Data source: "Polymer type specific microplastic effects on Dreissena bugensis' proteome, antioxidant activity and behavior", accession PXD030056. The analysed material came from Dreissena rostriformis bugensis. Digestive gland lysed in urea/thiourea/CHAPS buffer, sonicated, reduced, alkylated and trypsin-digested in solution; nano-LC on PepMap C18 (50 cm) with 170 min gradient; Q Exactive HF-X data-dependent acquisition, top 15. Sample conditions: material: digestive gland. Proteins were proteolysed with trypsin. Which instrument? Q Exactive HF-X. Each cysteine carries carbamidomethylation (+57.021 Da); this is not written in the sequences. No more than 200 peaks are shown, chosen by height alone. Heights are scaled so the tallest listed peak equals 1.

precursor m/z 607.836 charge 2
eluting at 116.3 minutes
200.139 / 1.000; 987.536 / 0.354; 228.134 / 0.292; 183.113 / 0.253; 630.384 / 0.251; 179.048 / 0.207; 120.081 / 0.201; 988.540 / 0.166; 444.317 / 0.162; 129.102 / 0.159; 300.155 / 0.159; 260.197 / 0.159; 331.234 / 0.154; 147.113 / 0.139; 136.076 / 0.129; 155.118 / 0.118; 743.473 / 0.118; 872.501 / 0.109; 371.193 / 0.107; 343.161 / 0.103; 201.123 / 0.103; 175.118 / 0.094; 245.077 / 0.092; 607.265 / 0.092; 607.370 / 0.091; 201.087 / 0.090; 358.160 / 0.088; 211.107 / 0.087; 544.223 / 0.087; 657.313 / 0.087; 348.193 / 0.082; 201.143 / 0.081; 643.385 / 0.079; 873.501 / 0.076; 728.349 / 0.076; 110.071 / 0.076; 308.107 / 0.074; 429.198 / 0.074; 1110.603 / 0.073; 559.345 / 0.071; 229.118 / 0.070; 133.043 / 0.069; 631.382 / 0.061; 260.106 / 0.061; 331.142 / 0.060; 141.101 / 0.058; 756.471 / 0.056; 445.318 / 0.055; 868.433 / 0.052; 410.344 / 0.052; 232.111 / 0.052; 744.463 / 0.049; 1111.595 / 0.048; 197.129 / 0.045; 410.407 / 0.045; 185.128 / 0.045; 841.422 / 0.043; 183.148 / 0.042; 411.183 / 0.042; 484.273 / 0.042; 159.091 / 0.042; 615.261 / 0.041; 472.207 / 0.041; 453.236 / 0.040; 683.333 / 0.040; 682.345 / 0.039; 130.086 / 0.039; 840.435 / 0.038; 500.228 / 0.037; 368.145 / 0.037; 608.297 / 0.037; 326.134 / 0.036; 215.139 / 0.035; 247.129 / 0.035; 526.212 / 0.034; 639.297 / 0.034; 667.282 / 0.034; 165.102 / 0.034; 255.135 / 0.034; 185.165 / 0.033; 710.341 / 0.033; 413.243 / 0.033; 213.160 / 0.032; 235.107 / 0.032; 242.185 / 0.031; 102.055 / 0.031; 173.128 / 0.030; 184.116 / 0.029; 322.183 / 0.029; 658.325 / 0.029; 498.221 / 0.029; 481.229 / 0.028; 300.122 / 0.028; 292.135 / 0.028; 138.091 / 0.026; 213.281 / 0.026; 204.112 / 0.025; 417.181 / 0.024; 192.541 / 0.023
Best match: NLDEIADLALK (prob. 99%)
Modified residues: none
Chemical formula: C53H91N13O19
Matched intensity: 54%
Cleavages seen: 9 of 10
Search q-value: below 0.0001
From protein: Xylose isomerase (DPMN_174954, A0A9D4E4B6)
Position in protein: 143-153
Annotation: 200.139: a2 | 987.536: y9 | 228.134: b2 | 630.384: y6 | 988.540: y9 iso1 | 444.317: y4 | 129.102: y1-H2O | 300.155: IAD internal | 260.197: y2 | 331.234: y3 | 147.113: y1 | 743.473: y7 | 872.501: y8 | 371.193: ADLA internal | 343.161: b3 | 201.123: LD-CO internal | 245.077: DE internal | 358.160: LDE internal | 211.107: b2-NH3 | 201.143: a2 iso1 | 873.501: y8 iso1 | 429.198: DEIA internal | 559.345: y5 | 229.118: LD internal | 631.382: y6 iso1 | 445.318: y4 iso1 | 185.128: IA internal | 472.207: b4 | 130.086: y1-NH3 | 326.134: b3-NH3 | 639.297: b6-NH3 | 242.185: y2-H2O | 102.055: imm E